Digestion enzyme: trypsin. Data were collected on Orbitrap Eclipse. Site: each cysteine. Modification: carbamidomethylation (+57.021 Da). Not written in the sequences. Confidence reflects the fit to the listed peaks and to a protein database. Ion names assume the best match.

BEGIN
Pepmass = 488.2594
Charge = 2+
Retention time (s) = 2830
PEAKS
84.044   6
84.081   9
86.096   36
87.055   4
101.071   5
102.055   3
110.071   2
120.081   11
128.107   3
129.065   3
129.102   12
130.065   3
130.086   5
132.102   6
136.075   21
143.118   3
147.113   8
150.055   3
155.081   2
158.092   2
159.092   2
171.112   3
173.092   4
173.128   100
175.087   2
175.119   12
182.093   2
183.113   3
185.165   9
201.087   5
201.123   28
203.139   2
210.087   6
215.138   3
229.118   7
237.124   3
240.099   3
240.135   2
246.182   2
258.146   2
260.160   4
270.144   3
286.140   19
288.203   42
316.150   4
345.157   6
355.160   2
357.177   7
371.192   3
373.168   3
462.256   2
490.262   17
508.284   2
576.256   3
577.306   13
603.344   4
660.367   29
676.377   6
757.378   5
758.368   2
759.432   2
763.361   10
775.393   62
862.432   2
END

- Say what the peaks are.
  175.119 -> y1+ +R, 288.203 -> y2+ +I, 490.262 -> y4+ +SD, 603.344 -> y5+ +I, 660.367 -> y6+ +G, 775.393 -> y7+ +D, 201.123 -> b2+ +SL, 316.150 -> b3+ +D, 373.168 -> b4+ +G, 158.092 -> y1-NH3+, 237.124 -> y4-NH3++, 757.378 -> y7-H2O+, 758.368 -> y7-NH3+, 183.113 -> b2-H2O+, 355.160 -> b4-H2O+, 173.128 -> a2+, 143.118 -> GI-CO internal, 171.112 -> GI internal, 229.118 -> LD internal, 240.135 -> GIS-H2O internal, 258.146 -> GIS internal, 286.140 -> LDG internal, 86.096 -> L/I immonium

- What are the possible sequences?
  SLDGISDIR
Certainty: very strong, 99%

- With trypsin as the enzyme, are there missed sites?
  Count: 0.